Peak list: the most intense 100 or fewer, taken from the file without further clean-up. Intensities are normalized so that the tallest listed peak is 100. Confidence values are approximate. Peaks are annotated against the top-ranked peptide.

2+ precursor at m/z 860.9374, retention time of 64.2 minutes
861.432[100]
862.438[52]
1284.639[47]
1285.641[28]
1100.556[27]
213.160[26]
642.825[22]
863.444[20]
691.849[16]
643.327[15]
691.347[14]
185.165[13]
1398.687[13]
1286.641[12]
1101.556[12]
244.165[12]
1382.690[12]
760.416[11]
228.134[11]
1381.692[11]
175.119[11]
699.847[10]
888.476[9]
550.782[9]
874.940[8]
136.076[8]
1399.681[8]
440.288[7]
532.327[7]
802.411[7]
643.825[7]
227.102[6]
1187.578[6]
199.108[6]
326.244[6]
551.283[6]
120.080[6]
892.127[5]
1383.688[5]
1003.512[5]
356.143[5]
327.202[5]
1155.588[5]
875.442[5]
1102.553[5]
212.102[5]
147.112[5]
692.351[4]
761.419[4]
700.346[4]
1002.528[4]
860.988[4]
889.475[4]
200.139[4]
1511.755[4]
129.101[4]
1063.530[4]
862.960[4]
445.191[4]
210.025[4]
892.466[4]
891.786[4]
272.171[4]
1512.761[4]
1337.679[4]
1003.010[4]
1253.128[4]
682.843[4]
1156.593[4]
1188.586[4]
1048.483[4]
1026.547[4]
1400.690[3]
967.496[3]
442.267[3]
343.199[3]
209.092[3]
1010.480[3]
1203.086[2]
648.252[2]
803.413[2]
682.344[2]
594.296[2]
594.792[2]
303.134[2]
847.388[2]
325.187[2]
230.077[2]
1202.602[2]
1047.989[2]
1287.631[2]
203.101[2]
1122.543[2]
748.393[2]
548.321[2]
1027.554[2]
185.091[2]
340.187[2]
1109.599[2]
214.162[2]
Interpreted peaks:
| m/z | ion |
|---|---|
| 129.10 | y1-H2O+ |
| 136.08 | Y immonium |
| 147.11 | y1+ |
| 199.11 | a2+ |
| 209.09 | b2-H2O+ |
| 227.10 | b2+ |
| 244.17 | y2+ |
| 340.19 | b3+ |
| 356.14 | internal PEE |
| 440.29 | y4-H2O+ |
| 642.83 | y10++ |
| 643.33 | y10++ iso1 |
| 643.83 | y10++ iso2 |
| 648.25 | internal PEEYE |
| 682.34 | y11-H2O++ |
| 682.84 | y11-NH3++ |
| 691.35 | y11++ |
| 691.85 | y11++ iso1 |
| 692.35 | y11++ iso2 |
| 1026.55 | y8+ |
| 1027.55 | y8+ iso1 |
| 1155.59 | y9+ |
| 1156.59 | y9+ iso1 |
| 1284.64 | y10+ |
| 1285.64 | y10+ iso1 |
| 1286.64 | y10+ iso2 |
| 1381.69 | y11+ |
| 1382.69 | y11+ iso1 |
| 1383.69 | y11+ iso2 |
Leading candidate: EPLPEEYEYLTLPK (confident)
Modified residues: none
Monoisotopic mass: 1719.8607 Da
Mass error: -0.3 ppm
Bond coverage: 7 of 13
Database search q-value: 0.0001

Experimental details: Organism of origin: Synechocystis sp. PCC 6803 substr. GT-S. The study aims to model the structure of the cyanobacterial phycobilisome core and its coupling to the photosystems. Isolated phycobilisome core preparations were cross-linked with an isotope-coded cross-linker, and the cross-links were identified by mass spectrometry. The cross-link restraints were combined with homology modeling. Sample details: treatment: BS3 chemical cross-linking. Protease: trypsin. Instrument of acquisition: Q Exactive HF.